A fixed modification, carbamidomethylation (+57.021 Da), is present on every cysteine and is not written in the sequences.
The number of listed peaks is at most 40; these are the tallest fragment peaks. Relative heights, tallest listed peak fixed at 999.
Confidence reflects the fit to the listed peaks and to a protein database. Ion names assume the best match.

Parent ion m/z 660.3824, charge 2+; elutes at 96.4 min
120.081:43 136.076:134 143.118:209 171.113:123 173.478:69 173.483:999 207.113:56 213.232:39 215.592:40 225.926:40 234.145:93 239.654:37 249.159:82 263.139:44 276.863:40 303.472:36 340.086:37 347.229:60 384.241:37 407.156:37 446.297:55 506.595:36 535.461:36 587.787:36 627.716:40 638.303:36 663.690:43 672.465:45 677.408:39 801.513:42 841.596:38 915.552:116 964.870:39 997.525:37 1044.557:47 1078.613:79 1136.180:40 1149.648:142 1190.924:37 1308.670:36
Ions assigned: 234.145 -> y2, 347.229 -> y3, 446.297 -> y4, 672.465 -> y6, 801.513 -> y7, 915.552 -> y8, 1078.613 -> y9, 1149.648 -> y10, 171.113 -> b2, 143.118 -> a2, 407.156 -> int(YNE), 136.076 -> Y immonium
Rank 1: AVAYNELLVLSK
Match probability: 0.99
Other contenders: none
Theoretical neutral mass: 1318.7497 Da
Precursor mass error: +0.5 ppm
Explained intensity: 35%
Organism: Chlamydomonas reinhardtii
Neutral mass: 1318.750 Da
Stretches of unproven order: A1-V2, S11-K12

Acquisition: Origin (species): Chlamydomonas reinhardtii. Sample conditions: material: soluble secretome of mating gametes; extract: SDS-PAGE gel slice, tryptic digest. Digestion of the proteins employed trypsin. The instrument in this experiment was Orbitrap Fusion; ions were fragmented by HCD.